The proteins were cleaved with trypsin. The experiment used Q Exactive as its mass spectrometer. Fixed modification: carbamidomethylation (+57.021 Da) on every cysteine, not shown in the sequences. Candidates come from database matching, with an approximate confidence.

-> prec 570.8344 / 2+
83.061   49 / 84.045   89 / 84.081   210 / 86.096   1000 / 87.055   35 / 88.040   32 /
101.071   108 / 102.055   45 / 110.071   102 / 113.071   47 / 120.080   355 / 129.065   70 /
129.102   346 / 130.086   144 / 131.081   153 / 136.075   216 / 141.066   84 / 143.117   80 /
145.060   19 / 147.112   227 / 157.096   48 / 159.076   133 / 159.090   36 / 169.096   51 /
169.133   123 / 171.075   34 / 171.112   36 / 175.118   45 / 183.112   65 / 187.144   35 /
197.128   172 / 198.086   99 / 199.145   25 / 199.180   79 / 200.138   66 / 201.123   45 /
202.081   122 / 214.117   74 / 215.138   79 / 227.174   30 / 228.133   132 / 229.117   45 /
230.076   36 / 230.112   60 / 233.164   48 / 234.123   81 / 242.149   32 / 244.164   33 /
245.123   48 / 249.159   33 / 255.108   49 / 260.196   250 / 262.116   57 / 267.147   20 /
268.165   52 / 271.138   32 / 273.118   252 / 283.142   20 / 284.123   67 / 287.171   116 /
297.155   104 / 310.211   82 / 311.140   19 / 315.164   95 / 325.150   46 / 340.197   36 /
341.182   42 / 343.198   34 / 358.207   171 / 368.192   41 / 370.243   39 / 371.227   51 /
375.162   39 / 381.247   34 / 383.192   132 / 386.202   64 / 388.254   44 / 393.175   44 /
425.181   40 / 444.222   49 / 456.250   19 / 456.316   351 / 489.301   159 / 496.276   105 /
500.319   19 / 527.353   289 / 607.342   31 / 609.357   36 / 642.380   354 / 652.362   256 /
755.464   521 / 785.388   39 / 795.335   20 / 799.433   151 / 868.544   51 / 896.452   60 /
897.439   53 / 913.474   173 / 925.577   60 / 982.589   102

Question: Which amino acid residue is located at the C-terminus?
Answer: Lysine [K].

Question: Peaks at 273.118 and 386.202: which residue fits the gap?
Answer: Measured gap 113.084 versus residue mass 113.084: a match to leucine or isoleucine (L/I).

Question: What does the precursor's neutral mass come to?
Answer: 1139.654 Da. Working: subtract the proton mass 1.00728 from the m/z, then multiply by 2.

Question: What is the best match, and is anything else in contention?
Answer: ASGGIIDAPVIK (prob. 0.99)

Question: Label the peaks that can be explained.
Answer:
m/z 86.096: immonium L/I
m/z 755.464: y7
m/z 642.380: y6
m/z 456.316: y4
m/z 129.102: y1-H2O
m/z 527.353: y5
m/z 273.118: b4
m/z 260.196: y2
m/z 147.112: y1
m/z 84.081: immonium K-NH3
m/z 197.128: PV internal
m/z 358.207: a5
m/z 131.081: a2
m/z 130.086: y1-NH3
m/z 159.076: b2
m/z 383.192: DAPV internal
m/z 169.133: PV-CO internal
m/z 202.081: SGG internal
m/z 982.589: y10
m/z 198.086: b3-H2O
m/z 315.164: SGGI internal
m/z 141.066: b2-H2O
m/z 310.211: PVI internal
m/z 143.117: GI-CO internal
m/z 199.180: II-CO internal
m/z 284.123: DAP internal
m/z 386.202: b5
m/z 268.165: APV internal
m/z 868.544: y8
m/z 169.096: AP internal
m/z 255.108: b4-H2O
m/z 245.123: a4
m/z 201.123: ID-CO internal
m/z 229.117: ID internal
m/z 368.192: b5-H2O
m/z 171.112: GI internal
m/z 381.247: APVI internal
m/z 88.040: immonium D
m/z 227.174: II internal
m/z 145.060: SG internal
Probable co-eluting peptide: AGVNFYTQLK, charge 2, m/z 570.81; its peaks: b2 129.065, b3 228.133, y3 388.254, y4 489.301, y5 652.362, y6 799.433, y7 913.474